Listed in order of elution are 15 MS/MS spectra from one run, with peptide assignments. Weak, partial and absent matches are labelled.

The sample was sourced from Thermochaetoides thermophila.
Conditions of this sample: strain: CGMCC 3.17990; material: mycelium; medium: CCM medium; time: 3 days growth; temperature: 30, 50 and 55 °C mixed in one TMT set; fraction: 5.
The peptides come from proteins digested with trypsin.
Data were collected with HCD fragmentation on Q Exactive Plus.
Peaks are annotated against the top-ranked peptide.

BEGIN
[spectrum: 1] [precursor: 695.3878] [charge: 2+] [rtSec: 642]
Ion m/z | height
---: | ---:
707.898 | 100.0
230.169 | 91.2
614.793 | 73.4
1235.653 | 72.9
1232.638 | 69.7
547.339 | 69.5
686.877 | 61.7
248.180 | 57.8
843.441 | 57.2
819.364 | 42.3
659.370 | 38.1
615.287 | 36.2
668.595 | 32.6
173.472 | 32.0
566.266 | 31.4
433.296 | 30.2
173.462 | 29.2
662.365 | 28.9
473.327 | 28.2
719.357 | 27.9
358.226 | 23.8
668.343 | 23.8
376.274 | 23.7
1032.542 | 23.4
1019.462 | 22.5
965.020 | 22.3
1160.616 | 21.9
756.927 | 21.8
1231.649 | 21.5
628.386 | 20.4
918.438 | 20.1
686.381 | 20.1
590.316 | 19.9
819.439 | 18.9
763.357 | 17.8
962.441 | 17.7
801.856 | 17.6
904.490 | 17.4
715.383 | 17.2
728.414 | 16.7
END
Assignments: 376.274 is y1+ +K[TMT6plex] | 547.339 is y3+ +GN | 662.365 is y4+ +N[Deamidated] | 904.490 is y6+ +EI | 1032.542 is y7+ +Q | 358.226 is b1+ +[TMT6plex]-Q | 728.414 is b4+ +QEI | 843.441 is b5+ +N[Deamidated] | 686.381 is parent-H2O++ | 686.877 is parent-NH3++ | 230.169 is whole tag
Top hit: [TMT6plex]-QQEIN[Deamidated]GNK[TMT6plex]
How sure: almost certain, 98%
Competing matches: n/a
Modifications: a TMT 6/10/11-plex tag on the N-terminus, deamidation on N5 and a TMT 6/10/11-plex tag on K8; Elemental formula: C53[13C]8H102N14[15N]2O20

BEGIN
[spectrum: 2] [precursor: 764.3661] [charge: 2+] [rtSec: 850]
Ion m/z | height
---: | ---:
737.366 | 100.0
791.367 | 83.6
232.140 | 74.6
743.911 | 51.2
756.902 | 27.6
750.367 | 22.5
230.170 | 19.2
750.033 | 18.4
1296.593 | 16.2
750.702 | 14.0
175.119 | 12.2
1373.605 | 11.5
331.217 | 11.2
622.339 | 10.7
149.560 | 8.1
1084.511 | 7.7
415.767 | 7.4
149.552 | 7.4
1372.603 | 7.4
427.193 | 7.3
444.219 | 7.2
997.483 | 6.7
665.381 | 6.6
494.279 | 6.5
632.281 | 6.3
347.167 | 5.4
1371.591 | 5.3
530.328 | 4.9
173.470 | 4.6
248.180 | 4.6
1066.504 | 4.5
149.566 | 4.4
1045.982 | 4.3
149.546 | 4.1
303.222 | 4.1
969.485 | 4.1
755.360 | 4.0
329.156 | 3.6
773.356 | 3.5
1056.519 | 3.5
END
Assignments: 175.119 is y1+ +R | 232.140 is y2+ +G | 347.167 is y3+ +N[Deamidated] | 444.219 is y4+ +P | 791.367 is y7+ +PYS | 331.217 is b1+ +[TMT6plex]-T | 494.279 is b2+ +Y | 622.339 is b3+ +Q | 737.366 is b4+ +D | 997.483 is b6+ +PY | 1084.511 is b7+ +S | 1296.593 is b9+ +PN[Deamidated] | 329.156 is y3-H2O+ | 427.193 is y4-NH3+ | 773.356 is y7-H2O+ | 1066.504 is b7-H2O+ | 303.222 is a1+ | 969.485 is a6+ | 1056.519 is a7+ | 755.360 is parent-H2O++ | 230.170 is whole tag
Top hit: [TMT6plex]-TYQDPYSPN[Deamidated]GR
How sure: almost certain, 99%
Competing matches: n/a
Modifications: a TMT 6/10/11-plex tag on the N-terminus and deamidation on N9; Elemental formula: C64[13C]4H99N16[15N]O23

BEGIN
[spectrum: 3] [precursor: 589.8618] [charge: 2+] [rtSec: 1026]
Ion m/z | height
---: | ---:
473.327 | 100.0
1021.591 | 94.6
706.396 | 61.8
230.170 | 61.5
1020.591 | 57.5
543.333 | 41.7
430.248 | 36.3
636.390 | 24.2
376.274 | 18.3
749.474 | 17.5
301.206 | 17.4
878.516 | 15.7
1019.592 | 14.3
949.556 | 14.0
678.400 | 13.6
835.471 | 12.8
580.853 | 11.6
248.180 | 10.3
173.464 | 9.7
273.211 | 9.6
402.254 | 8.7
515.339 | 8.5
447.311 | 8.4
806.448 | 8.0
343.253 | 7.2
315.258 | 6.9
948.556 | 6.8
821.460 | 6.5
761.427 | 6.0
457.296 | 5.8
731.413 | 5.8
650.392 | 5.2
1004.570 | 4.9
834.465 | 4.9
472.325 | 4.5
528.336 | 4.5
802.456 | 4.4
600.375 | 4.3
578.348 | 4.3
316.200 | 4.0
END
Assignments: 376.274 is y1+ +K[TMT6plex] | 447.311 is y2+ +A | 578.348 is y3+ +M | 834.465 is y6+ +NAA | 343.253 is b1+ +[TMT6plex]-L | 457.296 is b2+ +N | 528.336 is b3+ +A | 315.258 is a1+ | 230.170 is whole tag | 835.471 is y6+ M+1
Top hit: [TMT6plex]-LNAAMAK[TMT6plex] selected as M+2
How sure: highly likely, 85%
Competing matches: something unlisted, less likely, 15%
Modifications: a TMT 6/10/11-plex tag on the N-terminus and a TMT 6/10/11-plex tag on K7; Elemental formula: C46[13C]8H95N11[15N]2O13S

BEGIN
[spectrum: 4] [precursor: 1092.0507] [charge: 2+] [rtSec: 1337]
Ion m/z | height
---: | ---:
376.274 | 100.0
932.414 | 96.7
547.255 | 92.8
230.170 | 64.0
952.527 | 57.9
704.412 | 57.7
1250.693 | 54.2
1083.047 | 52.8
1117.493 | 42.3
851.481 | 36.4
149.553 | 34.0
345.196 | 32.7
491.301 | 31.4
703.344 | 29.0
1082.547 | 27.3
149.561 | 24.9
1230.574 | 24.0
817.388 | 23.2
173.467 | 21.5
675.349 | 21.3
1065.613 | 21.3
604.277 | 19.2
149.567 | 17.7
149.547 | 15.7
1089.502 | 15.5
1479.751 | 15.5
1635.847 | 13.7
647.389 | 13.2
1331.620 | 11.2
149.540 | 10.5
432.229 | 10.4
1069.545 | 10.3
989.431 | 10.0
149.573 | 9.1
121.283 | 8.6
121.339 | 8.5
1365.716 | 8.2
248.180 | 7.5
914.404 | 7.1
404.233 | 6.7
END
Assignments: 376.274 is y1+ +K[TMT6plex] | 491.301 is y2+ +D | 647.389 is y4+ +GV | 704.412 is y5+ +G | 851.481 is y6+ +F | 952.527 is y7+ +T | 1065.613 is y8+ +I | 1250.693 is y10+ +GQ | 1365.716 is y11+ +D | 1479.751 is y12+ +N | 1635.847 is y14+ +GV | 345.196 is b1+ +[TMT6plex]-D | 432.229 is b2+ +S | 547.255 is b3+ +D | 604.277 is b4+ +G | 703.344 is b5+ +V | 817.388 is b6+ +N | 932.414 is b7+ +D | 989.431 is b8+ +G | 1117.493 is b9+ +Q | 1230.574 is b10+ +I | 1331.620 is b11+ +T | 914.404 is b7-H2O+ | 404.233 is a2+ | 675.349 is a5+ | 1089.502 is a9+ | 1082.547 is parent-H2O++ | 1083.047 is parent-NH3++ | 230.170 is whole tag
Top hit: [TMT6plex]-DSDGVNDGQITFGGVDK[TMT6plex] selected as M+1
How sure: almost certain, 99%
Competing matches: n/a
Modifications: a TMT 6/10/11-plex tag on the N-terminus and a TMT 6/10/11-plex tag on K17; Elemental formula: C87[13C]8H150N22[15N]2O34

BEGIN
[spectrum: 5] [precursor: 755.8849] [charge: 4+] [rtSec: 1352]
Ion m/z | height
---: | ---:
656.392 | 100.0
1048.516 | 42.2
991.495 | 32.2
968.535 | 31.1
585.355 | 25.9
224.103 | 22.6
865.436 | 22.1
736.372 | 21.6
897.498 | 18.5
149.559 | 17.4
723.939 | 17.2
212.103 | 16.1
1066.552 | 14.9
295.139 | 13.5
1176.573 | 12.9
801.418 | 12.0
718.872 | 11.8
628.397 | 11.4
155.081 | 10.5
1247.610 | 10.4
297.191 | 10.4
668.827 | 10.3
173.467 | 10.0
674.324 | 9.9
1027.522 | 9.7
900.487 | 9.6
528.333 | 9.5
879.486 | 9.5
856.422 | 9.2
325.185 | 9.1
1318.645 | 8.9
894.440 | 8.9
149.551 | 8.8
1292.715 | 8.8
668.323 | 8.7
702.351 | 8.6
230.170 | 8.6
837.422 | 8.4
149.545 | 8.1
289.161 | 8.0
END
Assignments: 289.161 is y2+ +NR | 702.351 is y6+ | 801.418 is y7+ +V | 900.487 is y8+ +V | 718.872 is b11++ | 230.170 is whole tag
Top hit: [TMT6plex]-RAEPMPELGPEHTESEVVVNALDNR selected as M+2
How sure: highly likely, 90%
Competing matches: n/a
Modifications: a TMT 6/10/11-plex tag on the N-terminus; Elemental formula: C125[13C]4H209N36[15N]O44S

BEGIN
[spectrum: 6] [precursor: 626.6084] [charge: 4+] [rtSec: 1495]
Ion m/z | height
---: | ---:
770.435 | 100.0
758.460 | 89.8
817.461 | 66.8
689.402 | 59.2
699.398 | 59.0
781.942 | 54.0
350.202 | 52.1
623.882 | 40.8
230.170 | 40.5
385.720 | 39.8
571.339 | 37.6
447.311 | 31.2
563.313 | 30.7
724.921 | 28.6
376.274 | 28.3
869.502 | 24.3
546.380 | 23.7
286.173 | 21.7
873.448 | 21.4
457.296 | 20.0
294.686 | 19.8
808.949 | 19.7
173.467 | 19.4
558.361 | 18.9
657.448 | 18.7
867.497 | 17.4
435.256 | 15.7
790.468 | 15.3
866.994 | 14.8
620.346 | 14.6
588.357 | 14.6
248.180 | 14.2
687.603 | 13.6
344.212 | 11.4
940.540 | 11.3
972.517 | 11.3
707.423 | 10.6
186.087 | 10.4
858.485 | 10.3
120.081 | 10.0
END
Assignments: 376.274 is y1+ +K[TMT6plex] | 447.311 is y2+ +A | 546.380 is y3+ +V | 758.460 is y5+ +PD | 558.361 is y6++ +K[TMT6plex] | 623.882 is y7++ +M | 689.402 is y8++ +M | 724.921 is y9++ +A | 781.942 is y10++ +N | 817.461 is y11++ +A | 866.994 is y12++ +V | 344.212 is b1+ +[TMT6plex]-N | 457.296 is b2+ +L | 571.339 is b3+ +N | 699.398 is b4+ +Q | 770.435 is b5+ +A | 869.502 is b6+ +V | 940.540 is b7+ +A | 808.949 is y11-NH3++ | 858.485 is y12-NH3++ | 186.087 is internal-AN | 620.346 is internal-MMK[TMT6plex] | 230.170 is whole tag | 867.497 is y12++ M+1
Top hit: [TMT6plex]-NLNQAVANAMMK[TMT6plex]PDVAK[TMT6plex] selected as M+1
How sure: almost certain, 99%
Competing matches: n/a
Modifications: a TMT 6/10/11-plex tag on the N-terminus, a TMT 6/10/11-plex tag on K12 and a TMT 6/10/11-plex tag on K17; Elemental formula: C100[13C]12H191N26[15N]3O30S2

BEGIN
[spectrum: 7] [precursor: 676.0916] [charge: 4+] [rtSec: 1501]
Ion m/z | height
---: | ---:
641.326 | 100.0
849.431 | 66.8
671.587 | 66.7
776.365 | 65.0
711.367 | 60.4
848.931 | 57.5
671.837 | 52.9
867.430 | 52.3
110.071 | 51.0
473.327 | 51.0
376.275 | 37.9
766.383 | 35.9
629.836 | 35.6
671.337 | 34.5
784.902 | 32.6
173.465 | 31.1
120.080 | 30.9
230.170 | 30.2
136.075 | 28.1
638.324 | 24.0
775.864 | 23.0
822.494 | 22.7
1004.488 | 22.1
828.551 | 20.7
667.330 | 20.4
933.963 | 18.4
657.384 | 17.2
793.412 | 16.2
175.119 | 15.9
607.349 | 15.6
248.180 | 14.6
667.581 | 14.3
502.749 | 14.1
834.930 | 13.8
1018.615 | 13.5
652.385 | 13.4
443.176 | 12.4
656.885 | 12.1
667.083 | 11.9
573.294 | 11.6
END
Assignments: 175.119 is y1+ +R | 638.324 is y5+ | 766.383 is y6+ +Q | 867.430 is y7+ +T | 1004.488 is y8+ +H | 502.749 is y8++ | 834.930 is y13++ | 573.294 is b7++ | 629.836 is b8++ +I | 711.367 is b9++ +Y | 784.902 is b10++ +F | 848.931 is b11++ +Q | 671.337 is parent-H2O++++ | 671.587 is parent-NH3++++ | 110.071 is Imm-H | 120.080 is Imm-F | 136.075 is Imm-Y | 230.170 is whole tag | 671.837 is parent-NH3++++ M+1 | 849.431 is b11++ M+1
Top hit: [TMT6plex]-EC[Carbamidomethyl]IRDELIYFQHTQYNVSR selected as M+1
How sure: almost certain, 99%
Competing matches: n/a
Modifications: a TMT 6/10/11-plex tag on the N-terminus and carbamidomethylation on C2; Elemental formula: C116[13C]4H183N32[15N]O36S

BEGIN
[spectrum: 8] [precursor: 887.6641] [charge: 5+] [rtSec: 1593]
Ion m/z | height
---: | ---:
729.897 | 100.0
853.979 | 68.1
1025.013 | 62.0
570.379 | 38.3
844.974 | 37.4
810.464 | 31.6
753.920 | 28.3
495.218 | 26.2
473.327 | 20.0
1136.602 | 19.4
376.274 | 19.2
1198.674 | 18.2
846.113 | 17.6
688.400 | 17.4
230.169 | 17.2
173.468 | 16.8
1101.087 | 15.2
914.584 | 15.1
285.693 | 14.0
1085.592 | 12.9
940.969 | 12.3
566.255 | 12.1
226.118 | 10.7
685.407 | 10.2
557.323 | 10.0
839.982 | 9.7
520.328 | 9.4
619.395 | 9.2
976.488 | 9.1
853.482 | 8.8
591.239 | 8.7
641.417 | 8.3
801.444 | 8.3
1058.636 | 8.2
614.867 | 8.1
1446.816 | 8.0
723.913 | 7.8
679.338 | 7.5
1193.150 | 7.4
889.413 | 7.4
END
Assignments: 376.274 is y1+ +K[TMT6plex] | 473.327 is y2+ +P | 285.693 is y3++ +P | 641.417 is y4+ +A | 729.897 is y11++ | 940.969 is y15++ | 976.488 is y16++ +A | 1025.013 is y17++ +P | 570.379 is b4+ | 685.407 is b5+ +D | 614.867 is b8++ +GK[TMT6plex]E | 688.400 is b9++ +F | 753.920 is b10++ +M | 810.464 is b11++ +L | 853.979 is b12++ +S | 1101.087 is b17++ | 1136.602 is b18++ +A | 1193.150 is b19++ +L | 844.974 is b12-H2O++ | 226.118 is internal-PQ | 495.218 is internal-PPQGD | 566.255 is internal-PPQGDA | 591.239 is internal-PAGSYD | 230.169 is whole tag
Top hit: [TMT6plex]-LVGADGK[TMT6plex]EFMLSPPQGDALPAGSYDPGRDTYQAPPK[TMT6plex] selected as M+1
How sure: highly likely, 90%
Competing matches: n/a
Modifications: a TMT 6/10/11-plex tag on the N-terminus, a TMT 6/10/11-plex tag on K7 and a TMT 6/10/11-plex tag on K36; Elemental formula: C190[13C]12H313N46[15N]3O60S

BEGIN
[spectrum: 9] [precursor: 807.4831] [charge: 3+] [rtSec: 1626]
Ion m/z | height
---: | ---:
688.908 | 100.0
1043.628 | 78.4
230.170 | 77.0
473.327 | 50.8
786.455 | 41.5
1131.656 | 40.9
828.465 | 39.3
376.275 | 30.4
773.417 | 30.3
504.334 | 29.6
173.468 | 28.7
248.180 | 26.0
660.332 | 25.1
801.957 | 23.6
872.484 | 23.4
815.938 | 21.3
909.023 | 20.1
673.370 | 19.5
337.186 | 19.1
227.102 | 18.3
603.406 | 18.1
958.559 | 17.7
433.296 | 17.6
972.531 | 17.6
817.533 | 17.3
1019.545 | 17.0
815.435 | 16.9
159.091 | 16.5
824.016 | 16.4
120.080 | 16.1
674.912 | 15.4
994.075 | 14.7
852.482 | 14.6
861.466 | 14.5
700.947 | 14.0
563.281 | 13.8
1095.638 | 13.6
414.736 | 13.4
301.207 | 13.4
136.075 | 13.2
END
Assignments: 376.275 is y1+ +K[TMT6plex] | 433.296 is y2+ +G | 504.334 is y3+ +A | 603.406 is y4+ +V | 817.533 is y6+ +TL | 1043.628 is y8+ +PE | 700.947 is y9++ +K[TMT6plex] | 824.016 is y11++ +VF | 301.207 is b1+ +[TMT6plex]-A | 660.332 is b5+ | 773.417 is b6+ +I | 872.484 is b7+ +V | 1019.545 is b8+ +F | 688.908 is b9++ +K[TMT6plex] | 801.957 is b11++ +PE | 852.482 is b12++ +T | 909.023 is b13++ +L | 958.559 is b14++ +V | 994.075 is b15++ +A | 227.102 is internal-PE | 120.080 is Imm-F | 230.170 is whole tag
Top hit: [TMT6plex]-AGC[Carbamidomethyl]AAIVFK[TMT6plex]PETLVAGK[TMT6plex] selected as M+1
How sure: almost certain, 99%
Competing matches: n/a
Modifications: a TMT 6/10/11-plex tag on the N-terminus, carbamidomethylation on C3, a TMT 6/10/11-plex tag on K9 and a TMT 6/10/11-plex tag on K17; Elemental formula: C102[13C]12H190N23[15N]3O28S

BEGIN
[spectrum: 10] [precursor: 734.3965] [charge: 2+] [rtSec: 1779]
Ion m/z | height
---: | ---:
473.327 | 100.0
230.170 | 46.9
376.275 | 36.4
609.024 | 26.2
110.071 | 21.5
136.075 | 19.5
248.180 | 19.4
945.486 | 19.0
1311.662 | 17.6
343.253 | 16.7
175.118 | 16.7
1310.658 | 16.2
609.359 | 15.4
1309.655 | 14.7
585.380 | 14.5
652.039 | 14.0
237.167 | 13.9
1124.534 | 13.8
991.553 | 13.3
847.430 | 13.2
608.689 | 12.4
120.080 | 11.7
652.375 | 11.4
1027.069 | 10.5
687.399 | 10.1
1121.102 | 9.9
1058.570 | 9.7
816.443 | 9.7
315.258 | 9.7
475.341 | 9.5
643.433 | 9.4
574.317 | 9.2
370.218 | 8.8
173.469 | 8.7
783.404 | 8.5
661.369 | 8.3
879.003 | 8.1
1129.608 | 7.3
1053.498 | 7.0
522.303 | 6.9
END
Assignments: 175.118 is y1+ +R | 522.303 is y4+ +LAY | 1053.498 is y8+ | 1124.534 is y9+ +A | 343.253 is b1+ +[TMT6plex]-L | 687.399 is b4+ +ASW | 816.443 is b5+ +E | 945.486 is b6+ +E | 1058.570 is b7+ +L | 1129.608 is b8+ +A | 315.258 is a1+ | 473.327 is a3+ | 136.075 is Imm-Y | 230.170 is whole tag
Top hit: [TMT6plex]-LASWEELAYR selected as M+1
How sure: almost certain, 99%
Competing matches: n/a
Modifications: a TMT 6/10/11-plex tag on the N-terminus; Elemental formula: C65[13C]4H104N15[15N]O19

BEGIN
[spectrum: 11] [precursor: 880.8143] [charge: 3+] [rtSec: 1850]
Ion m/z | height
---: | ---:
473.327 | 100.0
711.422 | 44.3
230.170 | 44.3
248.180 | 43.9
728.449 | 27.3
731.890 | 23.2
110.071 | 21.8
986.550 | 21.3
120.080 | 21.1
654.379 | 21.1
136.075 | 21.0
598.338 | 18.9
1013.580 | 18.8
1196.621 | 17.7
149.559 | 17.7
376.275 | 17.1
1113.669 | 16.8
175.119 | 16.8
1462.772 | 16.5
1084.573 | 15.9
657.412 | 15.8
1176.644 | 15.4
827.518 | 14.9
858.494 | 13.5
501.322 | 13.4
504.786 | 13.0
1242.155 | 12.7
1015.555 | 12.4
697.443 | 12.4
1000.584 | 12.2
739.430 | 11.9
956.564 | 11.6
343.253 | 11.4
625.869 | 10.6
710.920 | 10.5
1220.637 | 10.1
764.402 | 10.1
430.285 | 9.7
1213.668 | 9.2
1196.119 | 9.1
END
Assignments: 376.275 is y1+ +K[TMT6plex] | 473.327 is y2+ +P | 1220.637 is y9+ | 764.402 is y12++ +HGL | 501.322 is b3+ +[TMT6plex]-ASL | 697.443 is b5+ +PV | 1000.584 is b8+ +TTT | 1113.669 is b9+ +L | 625.869 is b10++ +H | 654.379 is b11++ +G | 710.920 is b12++ +L | 739.430 is b13++ +G | 1084.573 is b19++ | 110.071 is Imm-H | 120.080 is Imm-F | 230.170 is whole tag
Top hit: [TMT6plex]-ASLPVTTTLHGLGAFDELDPK[TMT6plex]
How sure: highly likely, 90%
Competing matches: n/a
Modifications: a TMT 6/10/11-plex tag on the N-terminus and a TMT 6/10/11-plex tag on K21; Elemental formula: C114[13C]8H196N26[15N]2O36

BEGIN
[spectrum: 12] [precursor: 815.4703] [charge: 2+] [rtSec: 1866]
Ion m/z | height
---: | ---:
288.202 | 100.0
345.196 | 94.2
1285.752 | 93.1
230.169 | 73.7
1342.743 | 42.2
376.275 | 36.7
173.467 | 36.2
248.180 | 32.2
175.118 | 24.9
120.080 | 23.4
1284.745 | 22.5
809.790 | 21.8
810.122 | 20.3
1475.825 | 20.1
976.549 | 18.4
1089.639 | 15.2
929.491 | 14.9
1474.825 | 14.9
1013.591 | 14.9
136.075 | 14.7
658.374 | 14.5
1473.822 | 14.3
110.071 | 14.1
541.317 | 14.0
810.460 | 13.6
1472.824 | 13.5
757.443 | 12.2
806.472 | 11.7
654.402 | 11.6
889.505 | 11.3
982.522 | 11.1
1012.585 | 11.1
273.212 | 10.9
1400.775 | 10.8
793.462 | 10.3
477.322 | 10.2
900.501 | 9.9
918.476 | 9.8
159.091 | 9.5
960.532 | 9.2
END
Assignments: 175.118 is y1+ +R | 288.202 is y2+ +L | 1284.745 is y12+ | 345.196 is b1+ +[TMT6plex]-D | 541.317 is b3+ +PV | 654.402 is b4+ +L | 1012.585 is b8+ | 230.169 is whole tag | 1013.591 is b8+ M+1 | 1285.752 is y12+ M+1
Top hit: [TMT6plex]-DPVLSTGLLTDLR selected as M+1
How sure: almost certain, 99%
Competing matches: n/a
Modifications: a TMT 6/10/11-plex tag on the N-terminus; Elemental formula: C69[13C]4H126N17[15N]O23

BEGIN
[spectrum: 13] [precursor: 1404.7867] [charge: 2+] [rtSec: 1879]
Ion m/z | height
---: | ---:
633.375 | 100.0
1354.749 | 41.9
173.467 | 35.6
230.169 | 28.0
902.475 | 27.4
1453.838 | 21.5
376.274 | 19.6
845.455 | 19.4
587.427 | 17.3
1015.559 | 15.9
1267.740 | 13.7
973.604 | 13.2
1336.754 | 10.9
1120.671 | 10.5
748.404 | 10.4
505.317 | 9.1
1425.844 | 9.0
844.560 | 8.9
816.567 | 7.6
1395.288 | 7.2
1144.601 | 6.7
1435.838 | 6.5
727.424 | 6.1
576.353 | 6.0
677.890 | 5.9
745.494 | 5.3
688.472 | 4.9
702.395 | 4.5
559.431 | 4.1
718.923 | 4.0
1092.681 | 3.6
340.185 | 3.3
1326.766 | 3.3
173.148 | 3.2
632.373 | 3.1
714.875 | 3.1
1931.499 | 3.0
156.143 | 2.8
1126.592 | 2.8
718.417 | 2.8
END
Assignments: 376.274 is y1+ +K[TMT6plex] | 505.317 is y2+ +E | 576.353 is y3+ +A | 633.375 is y4+ +G | 748.404 is y5+ +N[Deamidated] | 845.455 is y6+ +P | 902.475 is y7+ +G | 1015.559 is y8+ +L | 1144.601 is y9+ +E | 1354.749 is y11+ +PI | 587.427 is b1+ +[TMT6plex]-K[TMT6plex] | 688.472 is b2+ +T | 745.494 is b3+ +G | 844.560 is b4+ +V | 973.604 is b5+ +E | 1120.671 is b6+ +F | 1267.740 is b7+ +F | 1453.838 is b9+ +SV | 1126.592 is y9-H2O+ | 1336.754 is b8-H2O+ | 1435.838 is b9-H2O+ | 559.431 is a1+ | 816.567 is a4+ | 1092.681 is a6+ | 1425.844 is a9+ | 1395.288 is parent-H2O++ | 340.185 is internal-PIE | 230.169 is whole tag
Top hit: [TMT6plex]-K[TMT6plex]TGVEFFSVPIELGPN[Deamidated]GAEK[TMT6plex] selected as M+1
How sure: highly likely, 90%
Competing matches: n/a
Modifications: a TMT 6/10/11-plex tag on the N-terminus, a TMT 6/10/11-plex tag on K1, deamidation on N16 and a TMT 6/10/11-plex tag on K20; Elemental formula: C121[13C]12H210N25[15N]3O37

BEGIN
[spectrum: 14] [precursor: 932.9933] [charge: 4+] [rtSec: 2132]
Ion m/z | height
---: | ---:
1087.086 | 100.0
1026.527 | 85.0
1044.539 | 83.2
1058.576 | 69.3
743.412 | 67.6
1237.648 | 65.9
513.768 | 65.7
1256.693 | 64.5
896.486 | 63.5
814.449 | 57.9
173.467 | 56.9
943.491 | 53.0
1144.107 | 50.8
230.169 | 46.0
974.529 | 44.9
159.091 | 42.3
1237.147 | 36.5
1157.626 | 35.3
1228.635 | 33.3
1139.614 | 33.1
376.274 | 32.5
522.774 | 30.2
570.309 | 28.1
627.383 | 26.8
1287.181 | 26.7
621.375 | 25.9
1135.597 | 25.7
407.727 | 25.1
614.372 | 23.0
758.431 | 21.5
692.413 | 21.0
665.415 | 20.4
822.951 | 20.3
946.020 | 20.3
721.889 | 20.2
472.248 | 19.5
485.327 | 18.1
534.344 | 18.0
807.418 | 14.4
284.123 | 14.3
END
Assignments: 376.274 is y1+ +K[TMT6plex] | 534.344 is y3+ +GT | 621.375 is y4+ +S | 692.413 is y5+ +A | 758.431 is y9++ | 822.951 is y10++ +E | 896.486 is y11++ +F | 946.020 is y12++ +V | 974.529 is y13++ +G | 1058.576 is y15++ +PA | 1087.086 is y16++ +G | 1144.107 is y17++ +N | 1237.147 is y18++ +W | 485.327 is b3+ +[TMT6plex]-AAI | 614.372 is b4+ +E | 743.412 is b5+ +E | 814.449 is b6+ +A | 943.491 is b7+ +E | 1044.539 is b8+ +T | 1157.626 is b9+ +I | 1256.693 is b10+ +V | 1135.597 is y17-NH3++ | 1228.635 is y18-NH3++ | 1026.527 is b8-H2O+ | 1139.614 is b9-H2O+ | 159.091 is Imm-W | 230.169 is whole tag | 1237.648 is y18++ M+1
Top hit: [TMT6plex]-AAIEEAETIVWNGPAGVFEFD[Carbamidomethyl]K[TMT6plex]FASGTK[TMT6plex]
How sure: about even, 50%
Competing matches: something unlisted, about even, 50%

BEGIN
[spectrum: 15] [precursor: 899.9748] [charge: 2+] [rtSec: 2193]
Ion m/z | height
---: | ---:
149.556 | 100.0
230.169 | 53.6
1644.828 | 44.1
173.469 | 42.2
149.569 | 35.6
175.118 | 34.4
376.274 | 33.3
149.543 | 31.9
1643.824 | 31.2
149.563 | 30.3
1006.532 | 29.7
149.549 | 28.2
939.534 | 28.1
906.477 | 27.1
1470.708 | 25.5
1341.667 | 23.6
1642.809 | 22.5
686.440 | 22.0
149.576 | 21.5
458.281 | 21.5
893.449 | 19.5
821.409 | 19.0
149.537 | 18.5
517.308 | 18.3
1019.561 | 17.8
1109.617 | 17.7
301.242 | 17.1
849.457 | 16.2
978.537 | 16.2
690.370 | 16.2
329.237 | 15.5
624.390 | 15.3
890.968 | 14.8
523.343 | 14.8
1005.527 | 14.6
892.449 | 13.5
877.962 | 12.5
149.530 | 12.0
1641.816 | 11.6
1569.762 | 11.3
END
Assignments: 175.118 is y1+ +R | 517.308 is y5+ | 329.237 is b1+ +[TMT6plex]-V | 458.281 is b2+ +E | 690.370 is b4+ +TM | 821.409 is b5+ +M | 892.449 is b6+ +A | 1005.527 is b7+ +I | 301.242 is a1+ | 890.968 is parent-NH3++ | 230.169 is whole tag | 893.449 is b6+ M+1 | 1006.532 is b7+ M+1
Top hit: [TMT6plex]-VETMMAIFESAALR selected as M+1
How sure: almost certain, 99%
Competing matches: n/a
Modifications: a TMT 6/10/11-plex tag on the N-terminus; Elemental formula: C76[13C]4H133N18[15N]O23S2